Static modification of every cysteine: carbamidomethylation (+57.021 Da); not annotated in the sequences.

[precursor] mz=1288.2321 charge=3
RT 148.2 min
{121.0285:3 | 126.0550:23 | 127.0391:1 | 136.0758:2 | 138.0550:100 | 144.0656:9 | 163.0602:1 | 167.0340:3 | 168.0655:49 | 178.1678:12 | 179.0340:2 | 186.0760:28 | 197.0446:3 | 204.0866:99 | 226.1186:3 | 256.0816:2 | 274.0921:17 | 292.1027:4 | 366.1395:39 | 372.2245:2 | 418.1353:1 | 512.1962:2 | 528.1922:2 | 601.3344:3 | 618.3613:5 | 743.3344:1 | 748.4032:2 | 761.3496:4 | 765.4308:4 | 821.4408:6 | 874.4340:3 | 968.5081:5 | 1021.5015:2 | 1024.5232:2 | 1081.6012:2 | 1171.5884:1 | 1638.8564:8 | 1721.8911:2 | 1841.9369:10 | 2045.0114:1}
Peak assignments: y5 = 618.3613 | y6 +F = 765.4308 | b7 = 761.3496 | b8 +I = 874.4340 | b9 +F = 1021.5015 | y5-NH3 = 601.3344 | y6-NH3 = 748.4032 | b7-H2O = 743.3344 | ox HexNAc fragment = 138.0550 | ox HexNAc fragment = 144.0656 | ox HexNAc-2H2O = 168.0655 | ox HexNAc-H2O = 186.0760 | ox HexNAc = 204.0866 | ox HexHexNAc = 366.1395 | ox HexHexNAcFuc = 512.1962 | ox Hex2HexNAc = 528.1922 | Y0 = 1638.8564 | Y1 = 1841.9369 | Y2 = 2045.0114
Candidate peptides: {"MTQESALIFPFLNK plus an N-glycan near 2223 Da; its composition is open, taking the precursor as the M+1 isotope peak": "90%"}
Observed mass: 3861.674 Da

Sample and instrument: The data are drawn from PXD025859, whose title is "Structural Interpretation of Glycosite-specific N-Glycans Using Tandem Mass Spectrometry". Conditions of this sample: organism: Mus musculus; material: brain; treatment: untreated; extract: C18 desalting, MAX then HILIC glycopeptide enrichment. The proteins underwent trypsin digestion. These are HCD spectra acquired on Orbitrap Fusion Lumos.